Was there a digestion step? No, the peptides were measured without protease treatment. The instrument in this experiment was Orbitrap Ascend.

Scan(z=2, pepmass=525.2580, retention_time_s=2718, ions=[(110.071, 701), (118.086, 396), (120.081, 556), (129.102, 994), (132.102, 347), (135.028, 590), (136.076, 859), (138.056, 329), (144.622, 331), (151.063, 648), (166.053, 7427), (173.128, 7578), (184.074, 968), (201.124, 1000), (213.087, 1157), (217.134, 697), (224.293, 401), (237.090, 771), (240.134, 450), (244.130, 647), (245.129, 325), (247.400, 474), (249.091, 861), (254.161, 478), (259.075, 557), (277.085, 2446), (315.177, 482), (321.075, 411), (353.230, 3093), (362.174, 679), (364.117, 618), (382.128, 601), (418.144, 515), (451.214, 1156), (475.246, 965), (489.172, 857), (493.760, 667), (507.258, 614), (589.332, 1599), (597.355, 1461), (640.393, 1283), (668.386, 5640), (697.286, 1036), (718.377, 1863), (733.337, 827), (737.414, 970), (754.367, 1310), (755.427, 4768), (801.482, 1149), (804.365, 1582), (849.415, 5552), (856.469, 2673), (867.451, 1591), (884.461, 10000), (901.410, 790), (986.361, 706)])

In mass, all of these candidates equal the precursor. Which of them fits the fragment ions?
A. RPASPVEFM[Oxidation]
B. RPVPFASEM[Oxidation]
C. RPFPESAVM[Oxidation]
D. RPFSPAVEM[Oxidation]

Option B. The b and y ions that match come to 3 for A, 9 for B, 3 for C and 4 for D.

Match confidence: confident, 99%
Peaks accounted for: 884.461 [b8], 166.053 [y1], 668.386 [b6], 755.427 [b7], 353.230 [b3], 856.469 [a8], 277.085 [y2-H2O], 597.355 [b5], 640.393 [a6], 697.286 [y6], 737.414 [b7-H2O], 217.134 [b4-NH3(2+)], 364.117 [y3-H2O], 382.128 [y3], 120.081 [Imm-F], 254.161 [b2], 245.129 [int PF]